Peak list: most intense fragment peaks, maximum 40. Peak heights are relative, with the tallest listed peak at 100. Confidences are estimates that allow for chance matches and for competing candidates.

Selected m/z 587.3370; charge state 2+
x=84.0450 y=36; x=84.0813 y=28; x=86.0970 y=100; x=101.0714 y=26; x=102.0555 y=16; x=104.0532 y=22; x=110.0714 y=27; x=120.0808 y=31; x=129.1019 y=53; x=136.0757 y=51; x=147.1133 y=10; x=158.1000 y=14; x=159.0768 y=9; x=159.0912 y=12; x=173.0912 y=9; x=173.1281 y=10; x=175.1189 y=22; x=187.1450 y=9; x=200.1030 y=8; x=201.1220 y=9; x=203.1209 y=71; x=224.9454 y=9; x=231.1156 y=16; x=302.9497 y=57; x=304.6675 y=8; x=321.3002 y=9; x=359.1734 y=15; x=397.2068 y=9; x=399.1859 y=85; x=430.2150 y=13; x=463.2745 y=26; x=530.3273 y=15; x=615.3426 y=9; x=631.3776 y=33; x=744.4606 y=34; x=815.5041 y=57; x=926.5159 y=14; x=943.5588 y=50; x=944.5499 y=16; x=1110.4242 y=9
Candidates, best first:
1) MVQALTELLR (prob. 99%)
Modifications: none; Precursor error: +0.6 ppm; Intensity explained: 53%; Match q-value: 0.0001; Source protein: Histone-lysine N-methyltransferase 2B (KMT2B, Q9UMN6); Protein's organism: Homo sapiens; Measured neutral mass: 1172.659 Da; Order not fixed by the main ion series: M1-V2, E7-L9
Ion assignments:
imm. E-H2O: 84.05
imm. L/I: 86.10
imm. Q: 101.07
imm. E: 102.06
imm. M: 104.05
y1: 175.12
int. QA: 200.10
a2: 203.12
b2: 231.12
b3: 359.17
b4: 430.22
y8-H2O 2+: 463.27
y4: 530.33
y5: 631.38
y6: 744.46
y7: 815.50
y8: 943.56

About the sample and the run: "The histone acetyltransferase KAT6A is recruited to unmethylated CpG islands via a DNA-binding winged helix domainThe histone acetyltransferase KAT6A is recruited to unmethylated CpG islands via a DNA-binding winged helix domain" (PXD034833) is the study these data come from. Sample: Homo sapiens. Experimental condition: strain: HEK293; material: cells; extract: FLAG immunoprecipitation. Digestion of the proteins employed trypsin. The measurements used Q Exactive HF as the mass spectrometer and HCD for fragmentation.